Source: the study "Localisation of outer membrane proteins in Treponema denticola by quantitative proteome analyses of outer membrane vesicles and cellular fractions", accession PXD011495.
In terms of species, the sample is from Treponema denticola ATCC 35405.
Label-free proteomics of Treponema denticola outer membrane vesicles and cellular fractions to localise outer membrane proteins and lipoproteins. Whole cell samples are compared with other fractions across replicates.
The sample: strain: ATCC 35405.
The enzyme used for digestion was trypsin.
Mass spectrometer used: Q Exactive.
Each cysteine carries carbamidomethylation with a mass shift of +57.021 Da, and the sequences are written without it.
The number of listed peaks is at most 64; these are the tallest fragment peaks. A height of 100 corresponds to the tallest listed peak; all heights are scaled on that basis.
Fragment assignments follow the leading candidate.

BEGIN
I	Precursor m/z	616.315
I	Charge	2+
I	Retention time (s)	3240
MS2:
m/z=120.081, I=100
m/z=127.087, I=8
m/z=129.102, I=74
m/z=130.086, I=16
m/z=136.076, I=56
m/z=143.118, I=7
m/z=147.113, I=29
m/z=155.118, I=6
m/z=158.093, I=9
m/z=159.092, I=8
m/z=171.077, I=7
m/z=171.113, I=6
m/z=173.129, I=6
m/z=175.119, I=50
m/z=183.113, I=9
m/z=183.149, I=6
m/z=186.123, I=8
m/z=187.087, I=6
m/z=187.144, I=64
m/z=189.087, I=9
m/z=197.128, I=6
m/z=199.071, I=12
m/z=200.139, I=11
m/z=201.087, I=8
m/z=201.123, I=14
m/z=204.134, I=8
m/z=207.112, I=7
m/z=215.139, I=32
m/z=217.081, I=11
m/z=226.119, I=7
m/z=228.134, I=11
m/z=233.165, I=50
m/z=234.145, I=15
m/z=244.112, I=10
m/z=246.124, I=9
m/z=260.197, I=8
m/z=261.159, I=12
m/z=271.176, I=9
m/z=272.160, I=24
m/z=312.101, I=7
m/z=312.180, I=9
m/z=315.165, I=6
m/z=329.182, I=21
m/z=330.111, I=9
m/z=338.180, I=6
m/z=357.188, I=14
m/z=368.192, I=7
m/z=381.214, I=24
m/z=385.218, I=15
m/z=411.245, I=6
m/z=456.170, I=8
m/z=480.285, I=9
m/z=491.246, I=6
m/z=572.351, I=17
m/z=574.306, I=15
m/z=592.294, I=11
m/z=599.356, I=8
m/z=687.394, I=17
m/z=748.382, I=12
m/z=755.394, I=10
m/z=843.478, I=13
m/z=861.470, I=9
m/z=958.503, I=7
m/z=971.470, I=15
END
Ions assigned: 147.113 is y1; 234.145 is y2; 381.214 is y3; 480.285 is y4; 755.394 is y7; 971.470 is y9; 261.159 is b2; 129.102 is y1-18; 130.086 is y1-17; 233.165 is a2; 120.081 is immonium F
Best hit: IFSESSTVFSK [0.99]
Elemental formula: C56H86N12O19 | Theoretical neutral mass: 1230.6132 Da | Intensity explained: 34% | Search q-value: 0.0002 | Neutral mass: 1230.615 Da | Order taken from the database: I1-F2, S3-E4, S5-T7
Looks chimeric with: TLGVIGVTGTEGK, charge 2, m/z 616.35; its peaks: 204.134 is y2; 215.139 is b2; 272.160 is b3; 491.246 is y5; 592.294 is y6; 748.382 is y8; 861.470 is y9